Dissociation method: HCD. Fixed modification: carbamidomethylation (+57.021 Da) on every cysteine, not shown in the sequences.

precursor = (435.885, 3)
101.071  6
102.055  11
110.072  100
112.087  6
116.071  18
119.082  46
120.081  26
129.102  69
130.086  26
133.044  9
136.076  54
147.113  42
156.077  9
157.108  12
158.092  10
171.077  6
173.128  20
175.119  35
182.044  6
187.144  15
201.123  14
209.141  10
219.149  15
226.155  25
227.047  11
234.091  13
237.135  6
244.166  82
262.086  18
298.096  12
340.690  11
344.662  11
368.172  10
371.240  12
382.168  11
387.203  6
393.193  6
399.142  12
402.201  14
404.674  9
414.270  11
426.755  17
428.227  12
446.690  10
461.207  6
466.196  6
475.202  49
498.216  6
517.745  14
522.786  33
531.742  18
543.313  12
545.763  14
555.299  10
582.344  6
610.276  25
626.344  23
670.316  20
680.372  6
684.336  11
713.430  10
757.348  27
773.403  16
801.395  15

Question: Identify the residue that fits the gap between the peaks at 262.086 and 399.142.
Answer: gap=137.056; residue=histidine (H); residue mass=137.059

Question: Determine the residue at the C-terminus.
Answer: It is lysine (K).

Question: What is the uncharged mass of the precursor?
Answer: 1304.633 Da, which is the difference m/z − 1.00728 multiplied by 3.

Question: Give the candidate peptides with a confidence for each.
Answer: TCHVQHEGLPK, probability 99%

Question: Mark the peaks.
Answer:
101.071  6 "imm(Q)"
102.055  11 "imm(E)"
110.072  100 "imm(H)"
112.087  6 "?"
116.071  18 "?"
119.082  46 "?"
120.081  26 "?"
129.102  69 "y1-H2O"
130.086  26 "y1-NH3"
133.044  9 "imm(C(cam))"
136.076  54 "?"
147.113  42 "y1"
156.077  9 "?"
157.108  12 "?"
158.092  10 "?"
171.077  6 "?"
173.128  20 "?"
175.119  35 "?"
182.044  6 "?"
187.144  15 "?"
201.123  14 "?"
209.141  10 "?"
219.149  15 "?"
226.155  25 "y2-H2O"
227.047  11 "?"
234.091  13 "a2"
237.135  6 "?"
244.166  82 "y2"
262.086  18 "b2"
298.096  12 "?"
340.690  11 "y6^2"
344.662  11 "?"
368.172  10 "?"
371.240  12 "?"
382.168  11 "b6^2"
387.203  6 "?"
393.193  6 "?"
399.142  12 "b3"
402.201  14 "y10^3"
404.674  9 "?"
414.270  11 "y4"
426.755  17 "?"
428.227  12 "?"
446.690  10 "b7^2"
461.207  6 "?"
466.196  6 "b8-H2O^2"
475.202  49 "b8^2"
498.216  6 "b4"
517.745  14 "?"
522.786  33 "y9^2"
531.742  18 "b9^2"
543.313  12 "y5"
545.763  14 "?"
555.299  10 "?"
582.344  6 "?"
610.276  25 "?"
626.344  23 "?"
670.316  20 "?"
680.372  6 "y6"
684.336  11 "?"
713.430  10 "?"
757.348  27 "?"
773.403  16 "?"
801.395  15 "?"